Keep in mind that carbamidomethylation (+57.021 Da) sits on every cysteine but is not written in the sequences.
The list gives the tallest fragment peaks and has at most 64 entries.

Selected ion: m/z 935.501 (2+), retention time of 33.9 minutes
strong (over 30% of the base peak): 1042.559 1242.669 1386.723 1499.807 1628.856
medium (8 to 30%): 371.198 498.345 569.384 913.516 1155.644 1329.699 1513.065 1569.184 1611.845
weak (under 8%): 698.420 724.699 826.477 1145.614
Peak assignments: 498.345 (y4), 569.384 (y5 +A), 698.420 (y6 +E), 826.477 (y7 +Q), 913.516 (y8 +S), 1042.559 (y9 +E), 1155.644 (y10 +L), 1242.669 (y11 +S), 1329.699 (y12 +S), 1386.723 (y13 +G), 1499.807 (y14 +L), 1628.856 (y15 +E), 371.198 (b3 +LQE), 1611.845 (y15-NH3)
Possible peptides: {"LQELGSSLESQEAPLLR": "99%"}
PTMs: none
Elemental formula: C80H136N22O29
Intensity explained: 93%
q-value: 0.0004
Source protein: Brefeldin A-inhibited guanine nucleotide-exchange protein 3 (BIG3, Q9LPC5)
Observed mass: 1868.987 Da

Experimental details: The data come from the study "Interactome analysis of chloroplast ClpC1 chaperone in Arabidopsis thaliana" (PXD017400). Source organism: Arabidopsis thaliana. Recorded for this sample: material: rosette leaf, StrepTactin affinity eluate. The peptides come from proteins digested with trypsin. Acquisition was done on Q Exactive.